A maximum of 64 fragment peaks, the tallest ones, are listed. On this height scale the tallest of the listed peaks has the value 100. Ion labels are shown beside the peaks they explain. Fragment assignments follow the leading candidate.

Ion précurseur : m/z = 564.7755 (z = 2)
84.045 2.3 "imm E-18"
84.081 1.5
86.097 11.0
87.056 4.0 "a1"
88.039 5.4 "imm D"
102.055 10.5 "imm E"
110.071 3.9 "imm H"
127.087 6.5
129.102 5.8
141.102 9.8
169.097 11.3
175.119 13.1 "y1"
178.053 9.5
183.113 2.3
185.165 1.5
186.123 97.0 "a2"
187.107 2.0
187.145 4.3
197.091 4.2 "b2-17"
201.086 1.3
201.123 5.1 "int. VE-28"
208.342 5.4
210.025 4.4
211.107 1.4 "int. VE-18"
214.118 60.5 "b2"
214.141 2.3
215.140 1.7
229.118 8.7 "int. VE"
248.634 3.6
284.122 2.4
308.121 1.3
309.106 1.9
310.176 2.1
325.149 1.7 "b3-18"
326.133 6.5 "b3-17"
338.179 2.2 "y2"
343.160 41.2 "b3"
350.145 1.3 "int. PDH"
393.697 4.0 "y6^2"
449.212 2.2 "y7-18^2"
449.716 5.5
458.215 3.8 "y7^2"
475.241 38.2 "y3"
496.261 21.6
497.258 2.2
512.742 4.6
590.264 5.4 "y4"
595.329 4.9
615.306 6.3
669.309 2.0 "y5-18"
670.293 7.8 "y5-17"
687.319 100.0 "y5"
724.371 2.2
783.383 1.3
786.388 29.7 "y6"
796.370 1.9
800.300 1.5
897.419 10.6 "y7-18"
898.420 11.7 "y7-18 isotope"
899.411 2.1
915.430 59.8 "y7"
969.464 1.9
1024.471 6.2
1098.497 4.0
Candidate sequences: {"NVEVPDHYR": "secure, 99%"}
Elemental formula: C49H73N15O16 | Error: +0.4 ppm | Share of listed intensity explained: 77% | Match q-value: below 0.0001 | Source protein: Ribosome hibernation promoting factor (hpf, A0A9R0P5F3) | Position in protein: 9-17 | Taxon: Amycolatopsis mediterranei | Measured neutral mass: 1127.536 Da | Residues whose order the peaks leave open: N1-V2

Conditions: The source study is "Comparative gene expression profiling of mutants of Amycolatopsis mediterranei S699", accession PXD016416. Sample organism: Amycolatopsis mediterranei S699. Sample conditions: material: cells. Enzymatic digestion was performed using trypsin. What were the spectra measured on? Q Exactive.